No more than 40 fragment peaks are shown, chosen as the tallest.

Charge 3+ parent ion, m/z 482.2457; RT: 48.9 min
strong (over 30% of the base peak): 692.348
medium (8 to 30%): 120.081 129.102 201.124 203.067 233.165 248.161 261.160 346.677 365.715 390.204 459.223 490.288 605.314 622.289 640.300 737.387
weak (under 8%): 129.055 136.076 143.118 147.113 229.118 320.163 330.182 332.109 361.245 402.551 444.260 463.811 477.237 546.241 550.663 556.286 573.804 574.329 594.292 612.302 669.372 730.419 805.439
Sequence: FLEYSISDEITK (prob. 0.98)
Modified residues: none
Molecular formula: C66H101N13O23
Monoisotopic mass: 1443.7133 Da
Explained intensity: 70%
Bonds covered: 9 of 11
Protein match: Mini-chromosome maintenance complex-binding protein (MCMBP, Q9BTE3)
Species: Homo sapiens
Precursor neutral mass: 1443.715 Da
Peak labels:
147.113  y(1)+
248.161  y(2)+
361.245  y(3)+
490.288  y(4)+
605.314  y(5)+
692.348  y(6)+
346.677  y(6)++
805.439  y(7)+
261.160  b(2)+
390.204  b(3)+
640.300  b(5)+
129.102  y(1)-H2O+
622.289  b(5)-H2O+
233.165  a(2)+
612.302  a(5)+
201.124  internal SI
203.067  internal SD
332.109  internal SDE
120.081  imm(F)
136.076  imm(Y)

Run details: The sample derives from Homo sapiens. Proteins were digested with trypsin. MS2 fragmentation method: HCD.